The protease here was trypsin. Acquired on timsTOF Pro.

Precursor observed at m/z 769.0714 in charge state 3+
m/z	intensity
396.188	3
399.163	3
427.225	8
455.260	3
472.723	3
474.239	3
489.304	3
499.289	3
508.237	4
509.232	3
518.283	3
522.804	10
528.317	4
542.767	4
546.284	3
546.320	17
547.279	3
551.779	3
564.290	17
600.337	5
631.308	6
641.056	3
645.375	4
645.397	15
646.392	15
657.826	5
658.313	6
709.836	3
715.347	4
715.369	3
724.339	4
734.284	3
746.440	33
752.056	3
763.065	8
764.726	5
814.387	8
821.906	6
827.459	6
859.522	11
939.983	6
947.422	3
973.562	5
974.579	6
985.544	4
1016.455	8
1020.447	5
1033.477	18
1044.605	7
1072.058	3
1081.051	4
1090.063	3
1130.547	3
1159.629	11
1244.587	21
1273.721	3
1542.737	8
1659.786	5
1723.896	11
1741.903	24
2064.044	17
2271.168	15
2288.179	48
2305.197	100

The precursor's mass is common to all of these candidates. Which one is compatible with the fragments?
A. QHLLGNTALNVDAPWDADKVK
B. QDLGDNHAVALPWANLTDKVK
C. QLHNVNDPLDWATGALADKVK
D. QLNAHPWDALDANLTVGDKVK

Result: D, QLNAHPWDALDANLTVGDKVK. b and y ions matched in the spectrum: 1 for A, 1 for B, 4 for C and 16 for D.

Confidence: 99%
What each peak is:
parent: 2305.20
y7: 746.44
y16: 1741.90
b11-NH3: 1244.59
b9: 1033.48
y19: 2064.04
y5: 546.32
b5: 564.29
y6: 645.40
y8: 859.52
y16-H2O: 1723.90
y11: 1159.63
y10^2+: 522.80
b4: 427.23
b9-NH3: 1016.46
parent-H2O^3+: 763.07
b14-NH3: 1542.74
y10: 1044.61
b11^2+: 631.31
b12-NH3^2+: 658.31
b15-H2O^2+: 821.91
y17^2+: 939.98
y9: 973.56
b12-H2O^2+: 657.83
y5-H2O: 528.32
b9-H2O^2+: 508.24
b5-H2O: 546.28
int PWD: 399.16
y4: 489.30
b8-H2O^2+: 472.72